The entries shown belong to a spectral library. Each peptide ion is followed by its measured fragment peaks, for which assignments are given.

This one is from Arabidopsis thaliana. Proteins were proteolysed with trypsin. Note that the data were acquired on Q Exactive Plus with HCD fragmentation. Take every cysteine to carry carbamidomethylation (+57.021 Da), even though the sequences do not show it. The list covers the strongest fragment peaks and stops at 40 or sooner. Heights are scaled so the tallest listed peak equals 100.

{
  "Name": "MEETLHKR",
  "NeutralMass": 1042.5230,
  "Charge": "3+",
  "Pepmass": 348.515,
  "ions": [[654.405, 26, "y5"], [553.356, 25, "y4"], [482.309, 13], [462.248, 9], [447.744, 17, "y7-18^2"], [440.273, 70, "y3"], [423.245, 11, "y3-17"], [383.221, 12, "y6-18^2"], [342.129, 12], [327.707, 16, "y5^2"], [303.214, 45, "y2"], [294.905, 14], [284.170, 15], [277.182, 11, "y4^2"], [272.982, 21], [266.161, 26, "internal-HK"], [259.092, 8, "internal-EE"], [241.081, 13, "internal-EE-18"], [235.119, 12], [233.096, 10, "a2"], [231.098, 18, "internal-ET"], [220.640, 33, "y3^2"], [213.087, 14, "internal-ET-18"], [199.181, 9], [197.128, 12], [195.076, 9], [188.074, 15], [187.144, 62], [175.119, 74, "y1"], [156.077, 8], [147.113, 21], [143.118, 9], [130.086, 16], [129.102, 45], [129.066, 10], [120.081, 9], [110.072, 100, "imm. H"], [104.053, 73, "imm. M"], [102.055, 23, "imm. E"], [101.071, 8]]
}
Posterior probability: 99%

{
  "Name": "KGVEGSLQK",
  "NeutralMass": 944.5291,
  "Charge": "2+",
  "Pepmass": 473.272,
  "ions": [[817.438, 15, "y8"], [800.416, 5, "y8-17"], [760.413, 4, "y7"], [731.371, 7], [671.372, 7, "b7"], [661.352, 7, "y6"], [653.355, 3, "b7-18"], [643.366, 4], [588.371, 5], [558.286, 8, "b6"], [532.309, 7, "y5"], [467.246, 4], [464.756, 5, "p-17^2"], [459.327, 5], [301.141, 100], [300.155, 6], [275.207, 8], [275.171, 5, "y2"], [258.144, 15, "y2-17"], [257.196, 4, "a3"], [257.161, 5, "y2-18"], [253.103, 4], [242.149, 3], [240.133, 8], [240.098, 10], [229.118, 4], [195.098, 5], [186.124, 4, "b2"], [175.118, 8], [169.097, 5, "b2-17"], [157.097, 4], [147.113, 20, "y1"], [130.086, 19, "y1-17"], [129.102, 99, "y1-18"], [129.066, 13], [123.041, 4], [110.072, 15], [102.055, 8, "imm. E"], [101.108, 3, "a1"], [101.071, 11, "imm. Q"]]
}
Posterior probability: 99%

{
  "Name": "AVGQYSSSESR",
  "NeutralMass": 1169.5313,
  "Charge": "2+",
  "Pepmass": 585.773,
  "ions": [[1000.432, 8, "y9"], [815.351, 10, "y7"], [652.290, 8, "y6"], [565.257, 3, "y5"], [478.225, 1, "y4"], [472.276, 2], [359.192, 100], [341.181, 6], [297.191, 2], [262.138, 12], [244.129, 2], [231.097, 3], [227.176, 3], [226.119, 1], [213.087, 10], [201.123, 1], [199.180, 9], [186.087, 4], [185.092, 2], [175.118, 3, "y1"], [171.113, 6, "b2"], [169.060, 2], [158.092, 1, "y1-17"], [147.113, 17], [143.118, 13, "a2"], [136.076, 2, "imm. Y"], [130.086, 4], [129.102, 7], [129.066, 2], [110.071, 1], [101.071, 2, "imm. Q"]]
}
Posterior probability: 99%

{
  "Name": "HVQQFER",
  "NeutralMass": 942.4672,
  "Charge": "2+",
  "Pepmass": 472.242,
  "ions": [[806.412, 29, "y6"], [727.366, 3], [707.347, 37, "y5"], [690.322, 10, "y5-17"], [689.335, 7, "y5-18"], [684.336, 3], [588.261, 3], [579.289, 8, "y4"], [570.250, 3], [451.230, 3, "y3"], [438.272, 9], [434.203, 3, "y3-17"], [415.727, 3], [347.183, 8, "b3-18"], [341.217, 11], [287.135, 3, "y2-17"], [277.118, 4, "internal-FE"], [258.157, 5], [257.124, 3, "internal-QQ"], [244.165, 6], [240.097, 4], [237.134, 21, "b2"], [228.134, 3, "internal-VQ"], [226.119, 3], [209.140, 66, "a2"], [203.066, 3], [201.123, 9], [192.112, 3], [175.119, 31, "y1"], [164.118, 16], [158.092, 5, "y1-17"], [147.113, 6], [138.066, 10], [130.086, 4], [129.102, 13], [120.081, 8, "imm. F"], [116.071, 4], [112.087, 6, "imm. R-17"], [110.072, 100, "imm. H"], [102.055, 3, "imm. E"]]
}
Posterior probability: 99%